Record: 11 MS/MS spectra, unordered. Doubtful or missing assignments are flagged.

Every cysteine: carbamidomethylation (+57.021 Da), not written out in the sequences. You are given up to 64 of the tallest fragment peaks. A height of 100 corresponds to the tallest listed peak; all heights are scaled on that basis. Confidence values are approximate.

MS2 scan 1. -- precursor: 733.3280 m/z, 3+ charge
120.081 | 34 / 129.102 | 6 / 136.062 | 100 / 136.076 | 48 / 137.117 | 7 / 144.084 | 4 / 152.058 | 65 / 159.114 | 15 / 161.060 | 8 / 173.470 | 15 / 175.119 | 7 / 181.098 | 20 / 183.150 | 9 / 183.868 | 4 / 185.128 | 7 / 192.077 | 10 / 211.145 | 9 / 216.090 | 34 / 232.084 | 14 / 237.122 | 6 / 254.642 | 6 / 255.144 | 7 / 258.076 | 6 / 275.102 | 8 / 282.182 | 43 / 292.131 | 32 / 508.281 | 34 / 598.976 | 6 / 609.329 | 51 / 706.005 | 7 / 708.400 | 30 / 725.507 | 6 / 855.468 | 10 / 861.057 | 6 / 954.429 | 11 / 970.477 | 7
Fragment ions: no assignments
Suggested sequence: none found

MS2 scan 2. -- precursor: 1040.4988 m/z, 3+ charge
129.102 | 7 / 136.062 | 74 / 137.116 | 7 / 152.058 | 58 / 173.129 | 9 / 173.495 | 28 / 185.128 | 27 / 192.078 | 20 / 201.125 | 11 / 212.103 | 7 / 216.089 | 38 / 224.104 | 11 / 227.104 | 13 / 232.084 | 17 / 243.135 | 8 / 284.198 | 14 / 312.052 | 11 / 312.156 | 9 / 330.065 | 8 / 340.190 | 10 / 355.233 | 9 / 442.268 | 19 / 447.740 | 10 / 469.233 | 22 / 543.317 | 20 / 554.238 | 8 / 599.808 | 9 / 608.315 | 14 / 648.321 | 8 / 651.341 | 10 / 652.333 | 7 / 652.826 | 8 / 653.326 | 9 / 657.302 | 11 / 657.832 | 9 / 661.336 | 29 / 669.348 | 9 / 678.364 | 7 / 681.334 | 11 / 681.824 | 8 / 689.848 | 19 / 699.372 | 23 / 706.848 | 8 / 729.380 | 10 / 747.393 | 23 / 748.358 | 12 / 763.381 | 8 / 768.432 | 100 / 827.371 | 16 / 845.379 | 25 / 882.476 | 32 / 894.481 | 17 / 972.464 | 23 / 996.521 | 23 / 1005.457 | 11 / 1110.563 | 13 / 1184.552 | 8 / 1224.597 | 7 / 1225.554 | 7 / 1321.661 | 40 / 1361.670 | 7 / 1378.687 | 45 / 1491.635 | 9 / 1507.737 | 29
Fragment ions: 185.128 [y1 +R(+10.01)], 284.198 [y2 +V], 355.233 [y3 +A], 442.268 [y4 +S], 543.317 [y5 +T], 768.432 [y7 +PQ], 882.476 [y8 +N], 996.521 [y9 +N], 1110.563 [y10 +N], 1224.597 [y11 +N], 1321.661 [y12 +P], 661.336 [y12^2], 1378.687 [y13 +G], 689.848 [y13^2], 1507.737 [y14 +E], 845.379 [b8], 1184.552 [b11 +PEI], 657.302 [b12^2 +E], 706.848 [b13^2 +V], 652.333 [y12-H2O^2], 652.826 [y12-NH3^2], 1361.670 [y13-NH3], 681.334 [y13-NH3^2], 224.104 [b3-H3PO4], 648.321 [b7-H3PO4], 747.393 [b8-H3PO4], 827.371 [b8-H2O], 608.315 [b12-H3PO4^2], 748.358 [b14-H2O^2], 173.129 [int. VT-CO], 201.125 [int. VT], 212.103 [int. PN], 227.104 [int. PE], 243.135 [int. EI], 340.190 [int. PEI], 469.233 [int. PEIE], 554.238 [int. PNNNN], 669.348 [int. PEIEVT], 653.326 [y12-NH3^2 13C], 681.824 [y13-NH3^2 13C]
Suggested sequence: S(+79.97)PGSNSK(+8.01)VPEIEVTVEGPNNNNPQTSAVR(+10.01)
ID confidence: 50%
Alternatives: SPGSNS(+79.97)K(+8.01)VPEIEVTVEGPNNNNPQTSAVR(+10.01) (25%); SPGS(+79.97)NSK(+8.01)VPEIEVTVEGPNNNNPQTSAVR(+10.01) (25%)
Positional isomers that this scan does not fully resolve.

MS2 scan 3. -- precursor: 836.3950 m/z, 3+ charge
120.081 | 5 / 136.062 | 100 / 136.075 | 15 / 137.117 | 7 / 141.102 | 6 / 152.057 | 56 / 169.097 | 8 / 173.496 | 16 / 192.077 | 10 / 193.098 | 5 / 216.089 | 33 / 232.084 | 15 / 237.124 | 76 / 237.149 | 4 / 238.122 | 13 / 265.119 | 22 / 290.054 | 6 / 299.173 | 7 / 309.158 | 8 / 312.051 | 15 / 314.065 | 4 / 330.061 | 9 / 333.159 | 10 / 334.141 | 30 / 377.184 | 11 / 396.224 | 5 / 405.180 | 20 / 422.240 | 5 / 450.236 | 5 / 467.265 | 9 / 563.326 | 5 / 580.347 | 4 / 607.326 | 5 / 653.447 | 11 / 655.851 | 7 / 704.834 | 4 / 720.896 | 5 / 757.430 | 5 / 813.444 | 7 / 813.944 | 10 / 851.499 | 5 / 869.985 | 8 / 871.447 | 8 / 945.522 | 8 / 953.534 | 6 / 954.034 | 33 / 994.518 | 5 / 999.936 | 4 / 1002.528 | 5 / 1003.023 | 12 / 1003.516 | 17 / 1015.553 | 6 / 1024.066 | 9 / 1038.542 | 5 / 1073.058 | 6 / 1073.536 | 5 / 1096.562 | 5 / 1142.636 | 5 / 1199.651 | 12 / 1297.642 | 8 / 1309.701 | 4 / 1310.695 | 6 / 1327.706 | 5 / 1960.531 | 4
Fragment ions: 653.447 [y5], 1096.562 [y8 +FES(+79.97)], 1297.642 [y11 +GGS], 1003.023 [y18^2], 1038.542 [y19^2 +A], 265.119 [b2 +TY], 137.117 [y1-H2O], 1142.636 [y10-H3PO4], 1199.651 [y11-H3PO4], 704.834 [y12-NH3^2], 813.444 [y15-H3PO4^2], 869.985 [y16-H3PO4^2], 954.034 [y18-H3PO4^2], 994.518 [y18-NH3^2], 1073.058 [y20-H3PO4^2], 334.141 [b3-H3PO4], 405.180 [b4-H3PO4], 871.447 [b9-H3PO4], 237.124 [a2], 299.173 [int. AIN], 396.224 [int. PAIN], 467.265 [int. PAINA], 580.347 [int. PAINAI], 120.081 [imm F], 136.075 [imm Y], 813.944 [y15-H3PO4^2 13C], 1003.516 [y18^2 13C]
Suggested sequence: TYS(+79.97)APAINAIQGGSFES(+79.97)PK(+8.01)K(+8.01)EK(+8.01)
ID confidence: 95%

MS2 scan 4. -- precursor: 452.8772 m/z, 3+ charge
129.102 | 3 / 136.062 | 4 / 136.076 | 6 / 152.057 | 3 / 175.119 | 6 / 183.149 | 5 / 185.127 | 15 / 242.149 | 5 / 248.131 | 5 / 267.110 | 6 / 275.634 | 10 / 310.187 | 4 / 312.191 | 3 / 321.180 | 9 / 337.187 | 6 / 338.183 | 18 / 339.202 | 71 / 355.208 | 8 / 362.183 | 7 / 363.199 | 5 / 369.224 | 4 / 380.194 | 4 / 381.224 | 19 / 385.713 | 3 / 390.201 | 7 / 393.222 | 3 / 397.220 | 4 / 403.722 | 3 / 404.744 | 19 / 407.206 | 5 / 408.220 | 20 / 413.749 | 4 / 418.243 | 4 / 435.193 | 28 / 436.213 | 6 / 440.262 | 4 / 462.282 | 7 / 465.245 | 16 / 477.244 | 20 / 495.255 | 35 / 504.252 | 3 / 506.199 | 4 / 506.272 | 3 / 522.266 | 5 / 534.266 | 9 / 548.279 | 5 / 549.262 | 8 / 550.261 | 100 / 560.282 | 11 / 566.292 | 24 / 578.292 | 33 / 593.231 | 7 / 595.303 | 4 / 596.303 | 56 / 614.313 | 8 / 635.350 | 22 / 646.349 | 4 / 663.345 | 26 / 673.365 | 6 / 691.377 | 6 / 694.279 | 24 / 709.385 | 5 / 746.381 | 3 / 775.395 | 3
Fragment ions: 185.127 [y1 +R(+10.01)], 242.149 [y2 +G], 339.202 [y3 +P], 506.199 [y4 +S(+79.97)], 593.231 [y5 +S], 694.279 [y6 +T], 338.183 [b3 +R(+10.01)GN], 550.261 [b5 +DP], 275.634 [b5^2], 663.345 [b6 +L], 408.220 [y4-H3PO4], 495.255 [y5-H3PO4], 248.131 [y5-H3PO4^2], 596.303 [y6-H3PO4], 709.385 [y7-H3PO4], 403.722 [y8-H3PO4^2], 435.193 [b4-H2O], 746.381 [b7-H2O], 310.187 [a3], 522.266 [a5], 635.350 [a6], 312.191 [int. PLT]
Suggested sequence: R(+10.01)GNDPLTSS(+79.97)PGR(+10.01)
ID confidence: 98%

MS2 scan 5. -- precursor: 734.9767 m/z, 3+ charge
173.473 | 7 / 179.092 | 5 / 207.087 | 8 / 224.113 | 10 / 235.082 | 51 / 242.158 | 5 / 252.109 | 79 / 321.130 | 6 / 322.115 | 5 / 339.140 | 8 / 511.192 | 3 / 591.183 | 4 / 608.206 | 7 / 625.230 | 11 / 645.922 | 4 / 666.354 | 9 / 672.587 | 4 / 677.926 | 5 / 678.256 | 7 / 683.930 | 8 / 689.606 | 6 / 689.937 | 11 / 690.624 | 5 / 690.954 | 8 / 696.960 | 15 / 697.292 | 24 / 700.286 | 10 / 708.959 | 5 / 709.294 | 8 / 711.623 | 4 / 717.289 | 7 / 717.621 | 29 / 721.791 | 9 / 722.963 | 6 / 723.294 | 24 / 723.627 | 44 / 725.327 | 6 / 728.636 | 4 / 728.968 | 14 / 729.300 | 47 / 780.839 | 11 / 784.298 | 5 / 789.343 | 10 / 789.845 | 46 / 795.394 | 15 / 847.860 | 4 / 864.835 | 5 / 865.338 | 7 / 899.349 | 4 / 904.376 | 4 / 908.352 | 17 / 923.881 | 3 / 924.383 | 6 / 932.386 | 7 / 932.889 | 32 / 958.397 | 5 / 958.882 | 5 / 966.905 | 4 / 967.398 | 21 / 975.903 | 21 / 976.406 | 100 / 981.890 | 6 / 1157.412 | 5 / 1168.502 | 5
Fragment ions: 242.158 [y2 +SK(+8.01)], 666.354 [y5 +ER(+10.01)E], 795.394 [y6 +E], 1168.502 [y9 +EED], 725.327 [y11^2 +R(+10.01)D], 789.845 [y12^2 +E], 904.376 [y14^2 +ND], 932.889 [y15^2 +G], 976.406 [y16^2 +S], 696.960 [y17^3 +H], 252.109 [b2 +NH], 339.140 [b3 +S], 625.230 [b6 +GND], 780.839 [y12-H2O^2], 923.881 [y15-H2O^2], 924.383 [y15-NH3^2], 967.398 [y16-H2O^2], 235.082 [b2-NH3], 321.130 [b3-H2O], 322.115 [b3-NH3], 608.206 [b6-NH3], 908.352 [b15-NH3^2], 224.113 [a2], 728.968 [precursor-H2O^3], 729.300 [precursor-NH3^3], 697.292 [y17^3 13C]
Suggested sequence: NHSGNDER(+10.01)DEEDEER(+10.01)ESK(+8.01)
ID confidence: 99%

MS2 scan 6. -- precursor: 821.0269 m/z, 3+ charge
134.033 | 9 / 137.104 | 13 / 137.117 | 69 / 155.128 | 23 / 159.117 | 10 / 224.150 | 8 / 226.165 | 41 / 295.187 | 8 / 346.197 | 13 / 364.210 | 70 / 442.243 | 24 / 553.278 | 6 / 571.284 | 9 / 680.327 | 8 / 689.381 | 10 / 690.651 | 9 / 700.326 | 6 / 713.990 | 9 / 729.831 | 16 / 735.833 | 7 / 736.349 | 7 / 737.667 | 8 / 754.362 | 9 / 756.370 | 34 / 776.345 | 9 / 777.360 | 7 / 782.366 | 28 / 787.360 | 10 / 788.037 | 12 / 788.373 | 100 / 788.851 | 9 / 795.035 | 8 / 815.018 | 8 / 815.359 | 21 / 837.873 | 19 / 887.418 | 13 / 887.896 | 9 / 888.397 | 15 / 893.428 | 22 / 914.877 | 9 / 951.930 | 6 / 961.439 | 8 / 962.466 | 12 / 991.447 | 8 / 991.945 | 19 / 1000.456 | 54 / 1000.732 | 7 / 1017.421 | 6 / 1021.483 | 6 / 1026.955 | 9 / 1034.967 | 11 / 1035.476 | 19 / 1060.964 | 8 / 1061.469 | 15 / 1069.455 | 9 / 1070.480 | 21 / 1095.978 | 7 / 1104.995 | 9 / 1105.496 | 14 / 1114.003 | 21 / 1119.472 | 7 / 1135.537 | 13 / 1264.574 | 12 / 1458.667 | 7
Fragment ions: 155.128 [y1 +K(+8.01)], 226.165 [y2 +A], 442.243 [y4 +SE], 571.284 [y5 +E], 756.370 [y7 +GQ], 893.428 [y8 +H], 1021.483 [y9 +Q], 1135.537 [y10 +N], 1264.574 [y11 +E], 1458.667 [y13 +GH], 729.831 [y13^2], 837.873 [y15^2 +SE], 887.418 [y16^2 +V], 951.930 [y17^2 +E], 1000.456 [y18^2 +P], 1119.472 [y20^2 +AS(+79.97)], 224.150 [b2 +K(+8.01)S], 295.187 [b3 +A], 787.360 [b7], 137.117 [y1-H2O], 553.278 [y5-H2O], 991.447 [y18-H2O^2], 991.945 [y18-NH3^2], 1034.967 [y19-H3PO4^2], 1070.480 [y20-H3PO4^2], 1114.003 [y21-H3PO4^2], 364.210 [b4-H3PO4], 689.381 [b7-H3PO4], 962.466 [b10-H3PO4], 735.833 [b14-H3PO4^2], 961.439 [b18-H3PO4^2], 1104.995 [b21-H3PO4^2], 788.373 [precursor-H3PO4^3], 815.018 [precursor-H2O^3], 815.359 [precursor-NH3^3], 1035.476 [y19-H3PO4^2 13C], 1105.496 [b21-H3PO4^2 13C]
Suggested sequence: K(+8.01)SAS(+79.97)PEVSEGHENQHGQESEAK(+8.01)
ID confidence: 99%

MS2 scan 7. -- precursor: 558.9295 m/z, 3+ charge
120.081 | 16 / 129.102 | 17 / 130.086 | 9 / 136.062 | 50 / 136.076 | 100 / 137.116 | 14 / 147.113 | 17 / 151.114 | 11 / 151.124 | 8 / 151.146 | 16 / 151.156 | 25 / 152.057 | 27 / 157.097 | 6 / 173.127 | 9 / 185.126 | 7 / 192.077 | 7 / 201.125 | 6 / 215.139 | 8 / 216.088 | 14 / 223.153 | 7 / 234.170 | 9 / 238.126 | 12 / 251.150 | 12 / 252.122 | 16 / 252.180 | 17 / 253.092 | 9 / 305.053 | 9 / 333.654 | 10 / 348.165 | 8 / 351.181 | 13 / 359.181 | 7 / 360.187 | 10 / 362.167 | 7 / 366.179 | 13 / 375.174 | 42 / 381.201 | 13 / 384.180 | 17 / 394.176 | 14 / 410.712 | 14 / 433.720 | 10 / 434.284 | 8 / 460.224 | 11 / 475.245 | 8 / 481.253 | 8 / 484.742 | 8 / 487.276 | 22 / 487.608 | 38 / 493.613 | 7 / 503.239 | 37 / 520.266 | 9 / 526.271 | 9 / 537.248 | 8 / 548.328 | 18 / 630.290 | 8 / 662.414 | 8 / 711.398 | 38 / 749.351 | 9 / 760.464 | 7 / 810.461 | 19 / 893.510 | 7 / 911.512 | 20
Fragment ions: 252.180 [y2 +PK(+8.01)], 251.150 [b2 +HL], 366.179 [b3 +D], 503.239 [b4 +H], 252.122 [b4^2], 333.654 [b5^2 +Y], 384.180 [b6^2 +T], 433.720 [b7^2 +V], 137.116 [y1-H2O], 234.170 [y2-H2O], 434.284 [y4-H3PO4], 548.328 [y5-H3PO4], 711.398 [y6-H3PO4], 810.461 [y7-H3PO4], 911.512 [y8-H3PO4], 348.165 [b3-H2O], 749.351 [b6-H2O], 375.174 [b6-H2O^2], 223.153 [a2], 475.245 [a4], 526.271 [precursor-H3PO4^3], 173.127 [int. TV-CO], 201.125 [int. TV], 253.092 [int. DH], 136.076 [imm Y]
Suggested sequence: HLDHYTVYNLS(+79.97)PK(+8.01)
ID confidence: 99%

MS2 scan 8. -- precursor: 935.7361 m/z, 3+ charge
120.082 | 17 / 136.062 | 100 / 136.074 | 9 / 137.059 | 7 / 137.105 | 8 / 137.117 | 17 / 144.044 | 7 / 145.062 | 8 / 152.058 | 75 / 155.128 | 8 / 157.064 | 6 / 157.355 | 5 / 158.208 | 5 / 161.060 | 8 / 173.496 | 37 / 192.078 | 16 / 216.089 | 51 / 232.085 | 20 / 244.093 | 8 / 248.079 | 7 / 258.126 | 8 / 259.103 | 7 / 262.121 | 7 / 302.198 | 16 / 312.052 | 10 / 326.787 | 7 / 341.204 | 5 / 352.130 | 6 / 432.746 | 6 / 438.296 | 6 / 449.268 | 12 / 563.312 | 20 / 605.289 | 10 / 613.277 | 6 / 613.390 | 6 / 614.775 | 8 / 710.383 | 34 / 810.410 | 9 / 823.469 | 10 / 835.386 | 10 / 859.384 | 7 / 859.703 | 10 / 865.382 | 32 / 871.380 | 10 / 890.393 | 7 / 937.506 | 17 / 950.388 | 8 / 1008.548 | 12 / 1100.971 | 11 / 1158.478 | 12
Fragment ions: no assignments
Suggested sequence: unidentified

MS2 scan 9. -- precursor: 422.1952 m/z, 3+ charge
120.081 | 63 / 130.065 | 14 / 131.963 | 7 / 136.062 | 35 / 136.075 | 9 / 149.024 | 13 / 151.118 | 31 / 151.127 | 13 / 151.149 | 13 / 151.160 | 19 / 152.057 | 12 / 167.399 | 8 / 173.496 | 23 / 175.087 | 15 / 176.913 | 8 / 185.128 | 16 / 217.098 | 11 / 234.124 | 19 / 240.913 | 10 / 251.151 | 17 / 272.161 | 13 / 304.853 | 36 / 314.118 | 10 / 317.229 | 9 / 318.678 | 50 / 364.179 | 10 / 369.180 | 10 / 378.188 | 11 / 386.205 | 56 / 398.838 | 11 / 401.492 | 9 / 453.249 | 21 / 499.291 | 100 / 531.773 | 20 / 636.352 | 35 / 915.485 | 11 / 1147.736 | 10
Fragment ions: 185.128 [y1 +R(+10.01)], 272.161 [y2 +S], 386.205 [y3 +N], 499.291 [y4 +L], 636.352 [y5 +H], 318.678 [y5^2], 369.180 [y3-NH3], 453.249 [y8-H3PO4^2], 234.124 [a2], 251.151 [int. LH], 120.081 [imm F]
Suggested sequence: NFS(+79.97)SLHLNSR(+10.01)
ID confidence: 65%
Alternatives: NFSS(+79.97)LHLNSR(+10.01) (35%)
Positional isomers that this scan does not fully resolve.

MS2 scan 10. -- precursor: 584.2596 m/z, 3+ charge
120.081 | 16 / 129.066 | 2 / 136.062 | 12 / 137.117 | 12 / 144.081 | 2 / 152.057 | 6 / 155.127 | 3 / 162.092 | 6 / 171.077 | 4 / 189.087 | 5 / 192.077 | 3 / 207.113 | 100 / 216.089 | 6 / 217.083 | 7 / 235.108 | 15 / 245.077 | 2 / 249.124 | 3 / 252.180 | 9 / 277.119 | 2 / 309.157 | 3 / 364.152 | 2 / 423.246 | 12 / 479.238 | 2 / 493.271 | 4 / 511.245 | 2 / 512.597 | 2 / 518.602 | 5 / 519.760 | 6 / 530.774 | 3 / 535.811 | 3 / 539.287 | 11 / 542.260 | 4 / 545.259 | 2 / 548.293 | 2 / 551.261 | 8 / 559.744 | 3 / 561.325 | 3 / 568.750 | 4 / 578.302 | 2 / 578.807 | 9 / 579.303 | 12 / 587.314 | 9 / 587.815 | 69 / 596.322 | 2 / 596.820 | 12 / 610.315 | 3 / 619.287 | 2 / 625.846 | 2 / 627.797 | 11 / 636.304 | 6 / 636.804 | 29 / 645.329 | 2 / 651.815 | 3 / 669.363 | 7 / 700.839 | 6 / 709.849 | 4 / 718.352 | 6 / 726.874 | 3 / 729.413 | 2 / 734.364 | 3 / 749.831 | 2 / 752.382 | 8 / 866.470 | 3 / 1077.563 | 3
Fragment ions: 155.127 [y1 +K(+8.01)], 423.246 [y4 +PGN], 636.804 [y11^2], 235.108 [b2 +SF], 364.152 [b3 +E], 137.117 [y1-H2O], 729.413 [y7-H3PO4], 866.470 [y8-H3PO4], 1077.563 [y10-H3PO4], 539.287 [y10-H3PO4^2], 587.815 [y11-H3PO4^2], 627.797 [y11-H2O^2], 645.329 [y12-H3PO4^2], 709.849 [y13-H3PO4^2], 207.113 [a2], 217.083 [int. ED-CO], 245.077 [int. ED], 249.124 [int. FE-CO], 277.119 [int. FE], 309.157 [int. PPN], 120.081 [imm F]
Suggested sequence: SFEDPPNHAR(+10.01)S(+79.97)PGNK(+8.01)
ID confidence: 99%

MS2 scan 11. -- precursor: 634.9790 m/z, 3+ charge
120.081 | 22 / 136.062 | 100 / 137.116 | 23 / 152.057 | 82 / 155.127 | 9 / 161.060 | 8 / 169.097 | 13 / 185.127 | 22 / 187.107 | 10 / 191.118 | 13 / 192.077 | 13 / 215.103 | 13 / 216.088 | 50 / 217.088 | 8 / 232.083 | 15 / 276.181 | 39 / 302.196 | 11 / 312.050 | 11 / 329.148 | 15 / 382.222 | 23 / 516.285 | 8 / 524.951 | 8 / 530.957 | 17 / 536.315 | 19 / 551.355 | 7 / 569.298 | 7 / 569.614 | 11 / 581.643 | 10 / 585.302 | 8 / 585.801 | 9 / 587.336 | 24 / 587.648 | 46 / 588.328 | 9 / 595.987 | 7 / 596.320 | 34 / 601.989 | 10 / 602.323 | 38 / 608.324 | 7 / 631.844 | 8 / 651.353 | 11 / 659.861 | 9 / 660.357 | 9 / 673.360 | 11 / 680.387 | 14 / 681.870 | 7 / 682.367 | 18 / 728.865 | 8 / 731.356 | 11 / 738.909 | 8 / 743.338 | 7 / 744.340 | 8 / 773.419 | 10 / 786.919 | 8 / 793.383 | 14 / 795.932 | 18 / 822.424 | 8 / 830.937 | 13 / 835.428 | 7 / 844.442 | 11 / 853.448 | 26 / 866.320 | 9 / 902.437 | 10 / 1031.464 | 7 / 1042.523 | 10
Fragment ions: 185.127 [y1 +R(+10.01)], 551.355 [y4 +SLR(+10.01)], 276.181 [y4^2], 382.222 [y6^2 +PD], 731.356 [y11^2], 902.437 [y14^2 +DNL], 215.103 [b2 +VD], 329.148 [b3 +N], 631.844 [y10-H3PO4^2], 682.367 [y11-H3PO4^2], 738.909 [y12-H3PO4^2], 795.932 [y13-H3PO4^2], 853.448 [y14-H3PO4^2], 1042.523 [b9-H3PO4], 187.107 [a2], 602.323 [precursor-H3PO4^3]
Suggested sequence: VDNLTYR(+10.01)TS(+79.97)PDSLR(+10.01)R(+10.01)
ID confidence: 90%
Alternatives: VDNLTYR(+10.01)T(+79.97)SPDSLR(+10.01)R(+10.01) (10%)
Positional isomers that this scan does not fully resolve.

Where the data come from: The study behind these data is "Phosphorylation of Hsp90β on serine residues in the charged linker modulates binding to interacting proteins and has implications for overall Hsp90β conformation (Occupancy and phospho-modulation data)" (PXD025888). The sample was taken from Homo sapiens. Note that the instrument was Orbitrap Fusion.